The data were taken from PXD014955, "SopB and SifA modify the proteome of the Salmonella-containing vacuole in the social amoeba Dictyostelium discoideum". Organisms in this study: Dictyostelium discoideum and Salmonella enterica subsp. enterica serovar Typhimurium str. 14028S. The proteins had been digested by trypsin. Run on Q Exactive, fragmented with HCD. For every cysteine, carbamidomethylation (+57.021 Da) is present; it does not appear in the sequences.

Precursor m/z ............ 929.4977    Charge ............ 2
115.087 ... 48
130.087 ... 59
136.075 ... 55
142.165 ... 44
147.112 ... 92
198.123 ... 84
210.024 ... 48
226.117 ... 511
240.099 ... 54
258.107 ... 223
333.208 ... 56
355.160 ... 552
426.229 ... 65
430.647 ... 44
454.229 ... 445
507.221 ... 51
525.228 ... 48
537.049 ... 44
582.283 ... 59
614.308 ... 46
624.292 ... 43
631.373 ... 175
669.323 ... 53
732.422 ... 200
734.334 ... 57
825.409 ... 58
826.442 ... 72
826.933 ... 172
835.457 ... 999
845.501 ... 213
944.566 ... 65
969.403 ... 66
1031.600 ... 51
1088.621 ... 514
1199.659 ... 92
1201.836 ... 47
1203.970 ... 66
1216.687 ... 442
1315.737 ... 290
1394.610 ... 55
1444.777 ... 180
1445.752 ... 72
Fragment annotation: 147.112 = y1 +K | 333.208 = y3 +SV | 631.373 = y6 +GLQ | 732.422 = y7 +T | 845.501 = y8 +L | 944.566 = y9 +V | 1031.600 = y10 +S | 1088.621 = y11 +G | 1216.687 = y12 +Q | 1315.737 = y13 +V | 1444.777 = y14 +E | 835.457 = y16 2+ +PQ | 130.087 = y1-NH3 | 1199.659 = y12-NH3 | 826.442 = y16-H2O 2+ | 826.933 = y16-NH3 2+ | 525.228 = b5-H2O | 624.292 = b6-H2O | 198.123 = internal-PQ-CO | 226.117 = internal-PQ | 258.107 = internal-QE | 355.160 = internal-PQE | 454.229 = internal-PQEV | 582.283 = internal-PQEVQ
Suggested sequence: STPQEVQGSVLTGLQSVK
How sure: secure
Other possibilities: -
Chemical formula: C79H136N22O29
Theoretical neutral mass: 1856.9844 Da
Backbone bonds with an ion: 12 of 17
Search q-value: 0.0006
Protein match: Major facilitator superfamily protein (DDB_G0272783, Q86B08)
Location: 388-405
Order not fixed by the main ion series: S1-T2, P3-Q4, G13-Q15, S16-V17